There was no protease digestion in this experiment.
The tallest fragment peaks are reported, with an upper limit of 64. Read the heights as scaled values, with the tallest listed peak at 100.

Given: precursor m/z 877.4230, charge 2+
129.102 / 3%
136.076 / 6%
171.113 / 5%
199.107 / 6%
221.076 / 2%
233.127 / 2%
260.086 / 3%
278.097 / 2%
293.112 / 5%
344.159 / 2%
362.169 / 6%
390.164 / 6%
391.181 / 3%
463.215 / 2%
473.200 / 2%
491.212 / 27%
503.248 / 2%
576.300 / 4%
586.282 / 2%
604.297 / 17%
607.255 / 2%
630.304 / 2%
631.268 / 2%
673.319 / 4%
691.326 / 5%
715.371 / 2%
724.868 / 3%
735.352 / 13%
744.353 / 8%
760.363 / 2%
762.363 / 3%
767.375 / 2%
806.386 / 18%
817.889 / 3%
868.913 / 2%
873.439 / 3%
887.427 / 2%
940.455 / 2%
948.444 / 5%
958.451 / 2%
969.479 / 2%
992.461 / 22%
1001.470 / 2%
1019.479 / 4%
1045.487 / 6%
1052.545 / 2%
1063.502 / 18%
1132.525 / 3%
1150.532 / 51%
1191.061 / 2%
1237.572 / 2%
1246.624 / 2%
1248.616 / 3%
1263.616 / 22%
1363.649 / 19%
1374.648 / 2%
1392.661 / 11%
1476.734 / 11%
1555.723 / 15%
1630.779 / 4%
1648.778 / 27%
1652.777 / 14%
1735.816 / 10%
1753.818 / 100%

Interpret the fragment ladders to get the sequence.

The precursor m/z of 877.4230 at charge 2+ translates to a neutral mass of 1752.831 Da.

y ions: C-terminus first, starting mass water plus a proton (19.018):
y2 221.076: +202.058 = a gap that could be A + M, or C + V, or D + S
y3 278.097: +57.021 = G
y4 391.181: +113.084 = L/I
y6 607.255: +216.074 = a gap that could be C + L/I, or D + T, or E + S
y7 735.352: +128.097 = K
y8 806.386: +71.034 = A
y9 992.461: +186.075 = W
y10 1063.502: +71.041 = A
y11 1150.532: +87.030 = S
y12 1263.616: +113.084 = L/I
y13 1392.661: +129.045 = E
y14 1555.723: +163.062 = Y
y15 1652.777: +97.054 = P
MH+ - last y ion: 101.06 = T

From a start of one proton (1.007), the b ions read from the N-terminal end:
b2 199.107: +198.100 = a gap that could be P + T
b3 362.169: +163.062 = Y
b4 491.212: +129.043 = E
b5 604.297: +113.085 = L/I
b6 691.326: +87.029 = S
b7 762.363: +71.037 = A
b8 948.444: +186.081 = W
b9 1019.479: +71.035 = A
b11 1248.616: +229.137 = a gap that could be K + T
b12 1363.649: +115.033 = D
b13 1476.734: +113.085 = L/I
b15 1648.778: +172.044 = a gap that could be D + G
From the final b ion to the whole peptide (MH+ minus water): 87.05 = S

From b 1248.616, y 607.255 and the neutral mass: 101.02 = T
From b 1648.778, y 221.076 and the neutral mass: 115.01 = D

The spectrum is assigned to TPYEISAWAKTDLGDS, calculated mass 1752.821 Da. The mass differences alone cannot distinguish L from I.

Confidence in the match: 0.99
Assignments:
- y2, 221.08
- y3, 278.10
- y4, 391.18
- y6, 607.26
- y7, 735.35
- y8, 806.39
- y9, 992.46
- y10, 1063.50
- y11, 1150.53
- y12, 1263.62
- y13, 1392.66
- y14, 1555.72
- y15, 1652.78
- b2, 199.11
- b3, 362.17
- b4, 491.21
- b5, 604.30
- b6, 691.33
- b7, 762.36
- b8, 948.44
- b9, 1019.48
- b11, 1248.62
- b12, 1363.65
- b13, 1476.73
- b14^2, 767.38
- b15, 1648.78
- y3-H2O, 260.09
- y10-H2O, 1045.49
- y11-H2O, 1132.53
- y13-H2O, 1374.65
- y15-H2O^2, 817.89
- b3-H2O, 344.16
- b4-H2O, 473.20
- b5-H2O, 586.28
- b6-H2O, 673.32
- b7-H2O, 744.35
- b9-H2O, 1001.47
- b15-H2O, 1630.78
- a2, 171.11
- a4, 463.22
- a5, 576.30
- precursor, 1753.82
- internal YE, 293.11
- internal PYE, 390.16
- internal PYEI, 503.25
- imm Y, 136.08